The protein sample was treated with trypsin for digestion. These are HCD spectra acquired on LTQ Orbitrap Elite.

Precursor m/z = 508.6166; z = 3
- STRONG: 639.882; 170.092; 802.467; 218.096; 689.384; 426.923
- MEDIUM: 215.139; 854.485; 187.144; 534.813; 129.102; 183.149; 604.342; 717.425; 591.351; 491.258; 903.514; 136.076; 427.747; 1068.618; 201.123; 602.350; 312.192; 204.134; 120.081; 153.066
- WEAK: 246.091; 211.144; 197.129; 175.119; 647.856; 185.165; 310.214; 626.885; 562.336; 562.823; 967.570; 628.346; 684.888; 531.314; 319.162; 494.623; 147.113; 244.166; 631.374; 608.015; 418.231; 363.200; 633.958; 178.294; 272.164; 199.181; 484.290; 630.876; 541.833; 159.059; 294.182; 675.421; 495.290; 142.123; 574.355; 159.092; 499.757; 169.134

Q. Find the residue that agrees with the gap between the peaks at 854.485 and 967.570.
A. The match is leucine or isoleucine (L/I): gap 113.085, residue mass 113.084.

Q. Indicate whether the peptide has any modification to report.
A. No modification to report.

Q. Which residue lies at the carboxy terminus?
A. R (arginine).

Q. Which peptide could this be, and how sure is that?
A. NMPITLHLLQSTR, probability 0.99

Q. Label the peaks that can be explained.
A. 175.119 (y1); 218.096 (a2); 246.091 (b2); 294.182 (internal PIT-H2O); 312.192 (internal PIT); 363.200 (y3); 426.923 (y11(3+)); 427.747 (y7(2+)); 484.290 (y8(2+)); 491.258 (y4); 534.813 (y9(2+)); 562.336 (internal PITLH); 591.351 (y10(2+)); 604.342 (y5); 630.876 (y11-H2O(2+)); 631.374 (y11-H2O(2+) M+1); 639.882 (y11(2+)); 675.421 (internal PITLHL); 717.425 (y6); 854.485 (y7); 967.570 (y8); 1068.618 (y9)
Apparently also in the isolation window: LTLSALVDGK/2 at m/z 508.80, with 147.113 (y1); 204.134 (y2); 215.139 (b2); 319.162 (y3); 418.231 (y4); 531.314 (y5); 602.350 (y6); 689.384 (y7); 802.467 (y8); 903.514 (y9)